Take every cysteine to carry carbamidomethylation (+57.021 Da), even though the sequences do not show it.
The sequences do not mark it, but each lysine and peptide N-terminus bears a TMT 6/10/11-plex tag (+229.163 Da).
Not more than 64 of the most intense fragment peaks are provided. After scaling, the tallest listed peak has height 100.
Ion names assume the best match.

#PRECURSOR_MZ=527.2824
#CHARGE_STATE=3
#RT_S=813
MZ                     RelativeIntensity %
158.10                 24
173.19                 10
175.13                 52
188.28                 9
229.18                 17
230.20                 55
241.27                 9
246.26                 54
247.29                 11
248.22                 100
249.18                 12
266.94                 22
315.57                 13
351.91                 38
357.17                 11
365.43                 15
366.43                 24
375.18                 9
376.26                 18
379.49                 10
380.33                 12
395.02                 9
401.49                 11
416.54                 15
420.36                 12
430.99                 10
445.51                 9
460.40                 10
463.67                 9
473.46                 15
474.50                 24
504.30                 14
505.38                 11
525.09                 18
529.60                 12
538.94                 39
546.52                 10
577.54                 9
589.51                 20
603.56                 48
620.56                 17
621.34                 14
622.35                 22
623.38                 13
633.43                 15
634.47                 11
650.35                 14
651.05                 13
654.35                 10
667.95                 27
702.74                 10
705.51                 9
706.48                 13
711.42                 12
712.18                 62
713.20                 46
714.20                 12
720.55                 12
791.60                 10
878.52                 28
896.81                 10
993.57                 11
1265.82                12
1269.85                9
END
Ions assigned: y1+ at 175.13 | y2+ at 246.26 | y3+ at 375.18 | y3++ at 188.28 | y4+ at 504.30 | y5+ at 633.43 | y6+ at 720.55 | y7+ at 791.60 | y8+ at 878.52 | y9+ at 993.57 | b2+ at 702.74 | b5++ at 474.50 | b6++ at 538.94 | b7++ at 603.56 | b8++ at 667.95 | y1-NH3+ at 158.10 | y2-NH3+ at 229.18 | b2++ or y6-H2O++ at 351.91 | b4++ or y8-H2O++ at 430.99
Proposed sequence: KDSASEEEAR (almost certain, 99%)
Theoretical neutral mass: 1578.8255 Da | Mass error: -0.1 ppm | Matched intensity: 36% | Bond coverage: 9 of 9 | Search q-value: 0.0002 | Taxon: Homo sapiens | Order not fixed by the main ion series: none

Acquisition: Sample: Homo sapiens. Digestion enzyme: trypsin. The mass spectrometer used was Orbitrap Fusion, with HCD as the fragmentation method. Low-resolution MS/MS; allow 0.5 m/z on fragment masses.